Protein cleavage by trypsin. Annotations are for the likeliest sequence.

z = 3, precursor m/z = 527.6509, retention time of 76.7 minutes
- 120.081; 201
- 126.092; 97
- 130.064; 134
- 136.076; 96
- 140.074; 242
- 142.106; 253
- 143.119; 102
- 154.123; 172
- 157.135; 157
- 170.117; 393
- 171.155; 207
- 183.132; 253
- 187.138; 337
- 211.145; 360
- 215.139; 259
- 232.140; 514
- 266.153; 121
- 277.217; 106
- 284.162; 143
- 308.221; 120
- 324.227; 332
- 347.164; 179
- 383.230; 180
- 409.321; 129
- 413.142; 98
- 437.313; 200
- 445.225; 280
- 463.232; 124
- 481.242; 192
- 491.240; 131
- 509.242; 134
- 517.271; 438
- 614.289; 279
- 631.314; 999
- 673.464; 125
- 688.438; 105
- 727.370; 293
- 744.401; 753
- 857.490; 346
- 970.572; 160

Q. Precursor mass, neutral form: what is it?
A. M = (m/z − 1.00728) × 3 = 1579.931 Da.

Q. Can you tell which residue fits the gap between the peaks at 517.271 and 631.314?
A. The step is 114.043; asparagine (N) has residue mass 114.043 and matches it.

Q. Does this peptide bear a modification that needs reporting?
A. No modifications to list.

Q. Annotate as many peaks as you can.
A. int. PL 211.145; b2 215.139; y2 232.140; b3-H2O 284.162; int. PLL 324.227; y3 347.164; b4-H2O 383.230; int. PLLI 437.313; y5 517.271; y6-NH3 614.289; y6 631.314; y7-NH3 727.370; y7 744.401; y8 857.490; y9 970.572

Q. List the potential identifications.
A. LTSVPLLILNGIDGR (0.99)

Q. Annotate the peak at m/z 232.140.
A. The ion y2 accounts for m/z 232.140: the last 2 residues (GR), charge 1+.